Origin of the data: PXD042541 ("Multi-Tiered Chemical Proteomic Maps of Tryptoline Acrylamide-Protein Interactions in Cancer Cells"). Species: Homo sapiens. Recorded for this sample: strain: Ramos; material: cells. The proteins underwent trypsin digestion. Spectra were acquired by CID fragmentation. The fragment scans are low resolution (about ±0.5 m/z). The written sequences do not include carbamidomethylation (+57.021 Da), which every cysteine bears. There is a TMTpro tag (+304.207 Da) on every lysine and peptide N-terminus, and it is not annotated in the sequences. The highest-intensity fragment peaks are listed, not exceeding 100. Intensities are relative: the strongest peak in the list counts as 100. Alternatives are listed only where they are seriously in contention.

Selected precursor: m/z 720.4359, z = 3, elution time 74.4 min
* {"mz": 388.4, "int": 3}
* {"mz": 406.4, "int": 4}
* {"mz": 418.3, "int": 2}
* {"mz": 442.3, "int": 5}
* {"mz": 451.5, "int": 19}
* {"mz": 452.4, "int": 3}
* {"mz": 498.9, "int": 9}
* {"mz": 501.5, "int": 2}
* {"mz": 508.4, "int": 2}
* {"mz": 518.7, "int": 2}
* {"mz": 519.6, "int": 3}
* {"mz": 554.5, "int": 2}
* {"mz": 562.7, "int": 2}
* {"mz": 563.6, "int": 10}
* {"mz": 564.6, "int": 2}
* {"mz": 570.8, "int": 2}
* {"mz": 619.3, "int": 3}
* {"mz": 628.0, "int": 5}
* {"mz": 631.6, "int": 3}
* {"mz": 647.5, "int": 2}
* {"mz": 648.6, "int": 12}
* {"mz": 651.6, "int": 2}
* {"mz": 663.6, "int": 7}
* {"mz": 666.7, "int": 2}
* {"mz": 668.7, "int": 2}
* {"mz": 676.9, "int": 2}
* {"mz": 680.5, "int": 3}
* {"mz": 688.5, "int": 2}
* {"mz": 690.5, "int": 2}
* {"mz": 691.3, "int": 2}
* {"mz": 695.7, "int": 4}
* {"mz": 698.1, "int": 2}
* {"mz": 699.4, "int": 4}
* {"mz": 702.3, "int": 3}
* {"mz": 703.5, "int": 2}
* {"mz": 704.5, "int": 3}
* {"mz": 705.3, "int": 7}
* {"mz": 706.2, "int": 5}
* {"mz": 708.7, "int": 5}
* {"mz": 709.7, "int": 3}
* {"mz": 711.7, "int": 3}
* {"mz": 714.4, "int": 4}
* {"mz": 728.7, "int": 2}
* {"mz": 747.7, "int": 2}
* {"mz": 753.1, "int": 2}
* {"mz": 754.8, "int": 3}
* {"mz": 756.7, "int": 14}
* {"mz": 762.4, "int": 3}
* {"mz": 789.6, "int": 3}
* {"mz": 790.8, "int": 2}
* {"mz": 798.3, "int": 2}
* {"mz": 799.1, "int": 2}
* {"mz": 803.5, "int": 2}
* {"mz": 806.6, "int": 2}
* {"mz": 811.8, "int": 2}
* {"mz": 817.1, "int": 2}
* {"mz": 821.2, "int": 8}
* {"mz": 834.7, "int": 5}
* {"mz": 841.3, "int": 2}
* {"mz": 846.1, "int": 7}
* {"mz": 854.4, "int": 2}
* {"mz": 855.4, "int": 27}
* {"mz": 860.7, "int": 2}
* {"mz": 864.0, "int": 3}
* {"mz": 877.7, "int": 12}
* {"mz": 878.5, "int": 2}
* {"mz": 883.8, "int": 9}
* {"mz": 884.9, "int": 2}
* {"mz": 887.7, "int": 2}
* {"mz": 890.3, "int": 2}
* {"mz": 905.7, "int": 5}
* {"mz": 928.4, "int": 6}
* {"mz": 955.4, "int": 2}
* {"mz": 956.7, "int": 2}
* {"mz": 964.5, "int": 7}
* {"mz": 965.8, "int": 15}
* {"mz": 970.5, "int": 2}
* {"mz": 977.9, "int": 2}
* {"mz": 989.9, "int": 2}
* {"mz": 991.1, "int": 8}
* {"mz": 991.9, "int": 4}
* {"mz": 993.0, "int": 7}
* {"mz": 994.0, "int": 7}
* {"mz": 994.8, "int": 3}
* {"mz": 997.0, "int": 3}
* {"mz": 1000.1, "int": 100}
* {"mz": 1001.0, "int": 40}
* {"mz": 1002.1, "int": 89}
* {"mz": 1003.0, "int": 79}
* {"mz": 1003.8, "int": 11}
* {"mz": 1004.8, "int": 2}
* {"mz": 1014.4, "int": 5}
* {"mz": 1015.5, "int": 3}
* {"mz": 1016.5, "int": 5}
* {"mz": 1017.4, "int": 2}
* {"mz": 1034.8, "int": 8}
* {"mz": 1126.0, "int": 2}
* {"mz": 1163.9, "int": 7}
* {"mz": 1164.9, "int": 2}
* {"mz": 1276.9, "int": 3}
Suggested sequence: TIEWAEEIKK (99%)
Chemical formula: C81[13C]21H166N16[15N]6O27
Matched intensity: 24%
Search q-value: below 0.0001
Protein match: Ubiquitin-associated protein 1 (UBAP1, Q9NZ09)
Species: Homo sapiens
Observed mass: 2158.286 Da
Identified fragments: y1 +K = 451.5; y2 +K = 883.8; y4 +EI = 1126.0; y4++ = 563.6; y5++ +E = 628.0; y6++ +A = 663.6; y7++ +W = 756.7; y8++ +E = 821.2; y9++ +I = 877.7; b1 +T = 406.4; b2 +I = 519.6; b3 +E = 648.6; b4 +W = 834.7; b5 +A = 905.7; b6 +E = 1034.8; b7 +E = 1163.9; b8 +I = 1276.9; b9++ +K = 855.4; y3++ or y7-H2O+++ = 498.9; y1 isotope = 452.4; y2 isotope = 884.9; b7 isotope = 1164.9